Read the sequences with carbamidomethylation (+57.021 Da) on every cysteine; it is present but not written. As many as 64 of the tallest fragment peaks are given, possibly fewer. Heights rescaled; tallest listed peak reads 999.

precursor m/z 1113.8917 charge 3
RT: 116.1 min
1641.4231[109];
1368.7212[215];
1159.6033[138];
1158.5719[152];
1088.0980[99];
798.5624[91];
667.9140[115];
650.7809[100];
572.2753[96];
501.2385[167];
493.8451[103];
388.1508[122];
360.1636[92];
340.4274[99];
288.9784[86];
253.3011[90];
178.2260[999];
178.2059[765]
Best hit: (+42.01)-MDVLAEEFGNLTPEQLAAPIPTVEEK(+114.04)WR
ID confidence: about even
Close rivals: nothing close
Neutral mass: 3338.653 Da
Fragment matches: 360.1636 (a(3)) | 388.1508 (b(3)) | 501.2385 (b(4)) | 572.2753 (b(5)) | 1158.5719 (y(8)) | 1368.7212 (y(10))

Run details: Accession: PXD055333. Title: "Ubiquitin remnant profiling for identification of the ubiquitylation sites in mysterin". The biological material was derived from Homo sapiens. Sample conditions: strain: HEK293T; material: cells; genotype: mysterin RING finger mutant (H4014N) overexpression; extract: K-ε-GG ubiquitin remnant peptide enrichment. Protein digestion was performed with trypsin. MS/MS on Orbitrap Fusion Lumos, fragmentation by HCD.